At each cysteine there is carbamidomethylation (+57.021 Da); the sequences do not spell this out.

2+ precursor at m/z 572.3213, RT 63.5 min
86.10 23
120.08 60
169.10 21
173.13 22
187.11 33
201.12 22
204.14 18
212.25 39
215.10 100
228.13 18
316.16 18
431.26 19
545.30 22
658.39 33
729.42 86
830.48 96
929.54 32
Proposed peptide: VDVTALNLNGK
Conf.: very strong
Elemental formula: C49H86N14O17
Calculated mass: 1142.6295 Da
Matched intensity: 79%
Measured neutral mass: 1142.628 Da
Peak annotations: 215.10: b2, 830.48: y8, 729.42: y7, 187.11: a2, 658.39: y6, 929.54: y9, 86.10: imm L/I, 201.12: internal-VT, 173.13: internal-VT-28, 545.30: y5, 431.26: y4, 204.14: y2, 228.13: internal-LN

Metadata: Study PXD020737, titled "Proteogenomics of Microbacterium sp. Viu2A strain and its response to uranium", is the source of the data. Sample source (organism): Microbacterium sp. The sample: strain: Viu2A. Enzyme: trypsin. The measurements were made on Q Exactive HF.